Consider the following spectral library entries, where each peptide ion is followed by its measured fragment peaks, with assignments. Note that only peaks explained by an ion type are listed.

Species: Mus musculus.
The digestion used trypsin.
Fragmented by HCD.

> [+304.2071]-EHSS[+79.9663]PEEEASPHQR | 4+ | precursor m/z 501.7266
BEGIN PEAKS
* 110.072 : 32 imm(H)
* 175.119 : 13 y1
* 199.108 : 7 int PE-CO
* 220.623 : 16 y3^2+
* 227.103 : 10 int PE
* 235.120 : 9 int PH
* 269.149 : 35 y4^2+
* 286.152 : 5 y2-NH3
* 286.163 : 22 b2^2+
* 303.178 : 23 y2
* 312.665 : 5 y5^2+
* 320.673 : 6 b3-H2O^2+
* 329.678 : 7 b3^2+
* 356.146 : 10 int PEE
* 364.189 : 16 b4-H3PO4^2+
* 406.263 : 8 a1
* 413.178 : 9 b4^2+
* 423.211 : 7 y3-NH3
* 434.258 : 66 b1
* 440.237 : 40 y3
* 485.189 : 6 int PEEE
* 520.264 : 9 y4-NH3
* 526.226 : 26 b6^2+
* 537.290 : 100 y4
* 543.322 : 9 a2
* 571.317 : 30 b2
* 590.275 : 7 y10^2+
* 590.747 : 33 b7^2+
* 606.280 : 8 b8-H3PO4^2+
* 624.322 : 37 y5
* 646.263 : 6 b8-H2O^2+
* 655.268 : 25 b8^2+
* 658.349 : 6 b3
* 695.360 : 29 y6
* 727.371 : 26 b4-H3PO4
* 824.402 : 15 y7
* 935.436 : 5 y8-H2O
* 953.445 : 18 y8
* 1064.478 : 5 y9-H2O
* 1082.487 : 10 y9
END PEAKS
Conf.: 95%